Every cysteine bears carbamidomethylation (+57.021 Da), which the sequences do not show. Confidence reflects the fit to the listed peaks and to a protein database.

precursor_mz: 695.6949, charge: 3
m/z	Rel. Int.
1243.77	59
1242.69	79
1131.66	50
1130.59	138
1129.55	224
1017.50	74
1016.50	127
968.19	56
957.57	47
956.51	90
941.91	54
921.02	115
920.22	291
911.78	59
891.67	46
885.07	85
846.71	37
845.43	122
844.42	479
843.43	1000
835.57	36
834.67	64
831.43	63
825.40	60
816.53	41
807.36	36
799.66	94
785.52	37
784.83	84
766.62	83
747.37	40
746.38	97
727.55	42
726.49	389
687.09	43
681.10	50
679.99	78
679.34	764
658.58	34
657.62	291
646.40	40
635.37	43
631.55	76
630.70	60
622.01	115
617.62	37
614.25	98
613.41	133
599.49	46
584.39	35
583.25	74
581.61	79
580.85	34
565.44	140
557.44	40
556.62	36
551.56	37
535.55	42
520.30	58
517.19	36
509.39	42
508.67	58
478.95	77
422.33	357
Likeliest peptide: DMGNVEKIELLPYHELGK
Reliability: 99%
Alternative assignments: nothing close
Modifications: none
Calculated mass: 2084.0612 Da
Error: +0.8 ppm
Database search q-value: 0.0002
Observed mass: 2084.063 Da
Residues whose order the peaks leave open: K7-E9, H14-E15, L16-K18
Fragment assignments: y7²⁺ = 422.33; b5 = 517.19; y9²⁺ = 535.55; b10²⁺ = 565.44; y5 = 583.25; y5 M+1 = 584.39; b11²⁺ = 622.01; b6 = 646.40; y17³⁺ = 657.62; y6 = 746.38; y6 M+1 = 747.37; y13²⁺ = 784.83; y14²⁺ = 834.67; y7 = 843.43; y7 M+1 = 844.42; b15²⁺ = 885.07; y15²⁺ = 891.67; y16²⁺ = 920.22; y8 = 956.51; y8 M+1 = 957.57; b9 = 1016.50; b9 M+1 = 1017.50; b10 = 1129.55; b10 M+1 = 1130.59; b11 = 1242.69; b11 M+1 = 1243.77

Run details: Protease for the digest: trypsin. For these measurements the instrument was LTQ Orbitrap Elite and fragmentation was done by CID. Fragment m/z values are accurate only to about 0.5.